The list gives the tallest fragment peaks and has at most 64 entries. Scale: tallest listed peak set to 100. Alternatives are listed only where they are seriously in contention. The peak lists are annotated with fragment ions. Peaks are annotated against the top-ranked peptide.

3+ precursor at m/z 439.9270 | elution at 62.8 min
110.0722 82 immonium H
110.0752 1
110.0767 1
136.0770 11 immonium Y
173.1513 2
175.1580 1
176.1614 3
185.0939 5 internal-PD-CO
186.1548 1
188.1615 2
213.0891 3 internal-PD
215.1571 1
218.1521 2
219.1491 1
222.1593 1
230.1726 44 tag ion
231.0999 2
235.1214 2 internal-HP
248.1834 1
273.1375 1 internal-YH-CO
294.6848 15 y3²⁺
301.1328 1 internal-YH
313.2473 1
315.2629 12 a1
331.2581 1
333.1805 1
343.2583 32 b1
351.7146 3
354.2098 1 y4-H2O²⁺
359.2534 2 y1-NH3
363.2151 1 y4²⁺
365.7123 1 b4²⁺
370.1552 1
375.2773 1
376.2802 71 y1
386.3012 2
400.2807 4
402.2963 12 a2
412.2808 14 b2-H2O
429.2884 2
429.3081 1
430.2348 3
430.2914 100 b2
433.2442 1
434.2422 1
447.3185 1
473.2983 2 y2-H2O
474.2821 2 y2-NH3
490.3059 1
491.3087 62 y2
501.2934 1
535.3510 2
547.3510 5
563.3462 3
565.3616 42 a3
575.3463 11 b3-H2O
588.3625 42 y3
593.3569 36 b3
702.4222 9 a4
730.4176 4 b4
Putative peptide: [+229.1629]-LSYHPDK[+229.1629]
Estimated probability: 0.99
Monoisotopic mass: 1316.7494 Da | Cleavages seen: 6 of 6 | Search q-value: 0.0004 | Source protein: Phosphatidylglycerol lysyltransferase C-terminal domain-containing protein (Dhaf_2382, B8FTH7) | Taxon: Desulfitobacterium hafniense | Neutral mass: 1316.759 Da

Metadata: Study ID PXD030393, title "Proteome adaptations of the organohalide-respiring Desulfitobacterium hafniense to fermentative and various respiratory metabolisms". The sample analysed here came from Desulfitobacterium hafniense DCB-2. Conditions of this sample: strain: DCB-2; material: cells; extract: OFF-Gel peptide fraction; fraction: 09. Enzyme: trypsin. The fragmentation method was HCD, and the measurements were made on Orbitrap Fusion Lumos.